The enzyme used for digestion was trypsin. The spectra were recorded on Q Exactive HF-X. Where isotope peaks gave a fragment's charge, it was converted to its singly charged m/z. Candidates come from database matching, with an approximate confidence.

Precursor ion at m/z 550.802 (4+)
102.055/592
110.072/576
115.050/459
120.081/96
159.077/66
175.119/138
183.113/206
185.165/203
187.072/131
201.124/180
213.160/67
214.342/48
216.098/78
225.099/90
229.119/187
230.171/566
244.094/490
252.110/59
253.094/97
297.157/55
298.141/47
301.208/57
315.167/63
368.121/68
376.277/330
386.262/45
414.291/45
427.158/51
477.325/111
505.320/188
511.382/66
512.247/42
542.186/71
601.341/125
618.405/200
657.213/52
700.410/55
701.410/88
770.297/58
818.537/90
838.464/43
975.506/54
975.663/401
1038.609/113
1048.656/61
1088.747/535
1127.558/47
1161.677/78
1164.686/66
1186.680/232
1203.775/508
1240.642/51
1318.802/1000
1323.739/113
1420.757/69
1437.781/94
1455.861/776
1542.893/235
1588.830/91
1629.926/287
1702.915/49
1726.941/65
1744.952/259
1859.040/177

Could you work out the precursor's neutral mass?
2199.179 Da = 4 × (m/z − 1.00728).

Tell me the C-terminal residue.
That is lysine (K).

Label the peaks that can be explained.
1318.802 [y7], 1455.861 [y8], 102.055 [E immonium], 110.072 [H immonium], 230.171 [whole tag], 1088.747 [y5], 1203.775 [y6], 244.094 [b3], 115.050 [b2], 975.663 [y4], 376.277 [y1], 1629.926 [y10], 1744.952 [y11], 1542.893 [y9], 185.165 [int. VL-CO], 618.405 [y3], 505.320 [y2], 229.119 [int. EV], 201.124 [int. EV-CO], 187.072 [int. GE], 253.094 [int. HD], 225.099 [int. SH], 701.410 [int. DDIK(tmt)], 216.098 [a3], 368.121 [int. HDD], 213.160 [int. VL], 159.077 [int. GE-CO], 1726.941 [y11-H2O], 427.158 [int. DSSH]

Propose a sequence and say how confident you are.
#1 GGEVLDSSHDDIK(tmt)LEK(tmt) 0.99

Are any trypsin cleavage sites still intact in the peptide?
1, namely after K13.

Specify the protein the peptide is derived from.
ATP-dependent clpX-like chaperone, mitochondrial (CLPX, O76031), residues 271 to 286.